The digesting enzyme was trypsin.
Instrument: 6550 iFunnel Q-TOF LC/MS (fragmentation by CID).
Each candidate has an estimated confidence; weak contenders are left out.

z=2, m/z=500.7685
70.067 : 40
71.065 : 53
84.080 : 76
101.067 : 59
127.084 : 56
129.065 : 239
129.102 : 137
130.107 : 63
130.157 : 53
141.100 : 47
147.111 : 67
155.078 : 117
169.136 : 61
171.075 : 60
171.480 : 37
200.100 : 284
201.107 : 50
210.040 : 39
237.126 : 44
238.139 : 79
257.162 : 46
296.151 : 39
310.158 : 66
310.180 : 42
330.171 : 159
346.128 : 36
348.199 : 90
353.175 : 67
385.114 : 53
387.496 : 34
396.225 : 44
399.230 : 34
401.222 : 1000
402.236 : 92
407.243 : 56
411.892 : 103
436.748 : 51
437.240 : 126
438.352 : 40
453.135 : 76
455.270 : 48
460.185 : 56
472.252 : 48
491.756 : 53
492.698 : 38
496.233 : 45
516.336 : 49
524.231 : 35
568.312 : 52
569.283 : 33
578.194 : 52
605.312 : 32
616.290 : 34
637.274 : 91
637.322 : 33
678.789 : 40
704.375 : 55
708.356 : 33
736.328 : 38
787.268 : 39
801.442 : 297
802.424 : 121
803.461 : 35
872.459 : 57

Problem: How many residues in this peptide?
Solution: It contains 10 residues.

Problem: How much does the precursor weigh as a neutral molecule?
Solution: From (m/z − 1.00728) × 2 we get 999.522 Da.

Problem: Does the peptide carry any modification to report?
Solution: Nope.

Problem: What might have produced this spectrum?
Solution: AGAPVDETIK
P(correct): 98%

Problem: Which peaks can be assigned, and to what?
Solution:
* 401.222 = y7 2+
* 801.442 = y7
* 200.100 = b3
* 129.065 = b2
* 129.102 = y1-H2O
* 84.080 = immonium K-NH3
* 147.111 = y1
* 872.459 = y8
* 704.375 = y6
* 491.756 = prec-H2O 2+
* 436.748 = y8 2+
* 396.225 = b5
* 70.067 = immonium P
* 605.312 = y5

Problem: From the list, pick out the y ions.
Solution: y1, y5, y6, y7 and y8.

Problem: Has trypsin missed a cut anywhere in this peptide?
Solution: None were missed.